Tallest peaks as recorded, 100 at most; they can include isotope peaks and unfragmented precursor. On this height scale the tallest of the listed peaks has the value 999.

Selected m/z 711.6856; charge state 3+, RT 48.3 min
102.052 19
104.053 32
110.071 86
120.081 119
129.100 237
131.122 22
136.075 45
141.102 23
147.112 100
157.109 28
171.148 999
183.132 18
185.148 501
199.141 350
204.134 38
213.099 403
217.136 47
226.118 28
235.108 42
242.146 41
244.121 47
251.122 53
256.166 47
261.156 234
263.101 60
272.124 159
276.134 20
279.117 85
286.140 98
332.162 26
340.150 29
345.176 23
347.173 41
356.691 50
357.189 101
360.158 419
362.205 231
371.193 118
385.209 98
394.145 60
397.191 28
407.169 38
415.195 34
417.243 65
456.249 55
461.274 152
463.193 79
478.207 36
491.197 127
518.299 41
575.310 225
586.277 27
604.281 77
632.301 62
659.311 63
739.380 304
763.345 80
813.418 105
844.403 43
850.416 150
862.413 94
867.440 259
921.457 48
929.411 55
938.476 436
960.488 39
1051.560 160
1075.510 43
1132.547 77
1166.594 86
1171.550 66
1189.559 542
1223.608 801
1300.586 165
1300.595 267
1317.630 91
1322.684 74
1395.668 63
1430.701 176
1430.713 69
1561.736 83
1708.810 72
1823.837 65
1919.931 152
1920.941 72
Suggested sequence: VIPDFMLQGGDFTHGTGVGGK (prob. 0.99)
Monoisotopic mass: 2132.0361 Da
Precursor mass error: -0.5 ppm
Matched intensity: 33%
Peak annotations:
- 104.053: imm M
- 110.071: imm H
- 120.081: imm F
- 129.100: y1-H2O
- 147.112: y1
- 204.134: y2
- 261.156: y3
- 356.691: y8^2
- 360.158: int(PDF)
- 394.145: int(DFM)
- 417.243: y5
- 491.197: int(PDFM)
- 518.299: y6
- 575.310: y7
- 586.277: y13-H2O^2
- 604.281: int(PDFML)
- 659.311: y14^2
- 813.418: y9
- 960.488: y10
- 1075.510: y11
- 1132.547: y12
- 1171.550: y13-H2O
- 1189.559: y13
- 1300.595: y14-NH3
- 1317.630: y14
- 1430.701: y15
- 1561.736: y16
- 1708.810: y17
- 1823.837: y18

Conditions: Proteolysis was carried out with trypsin.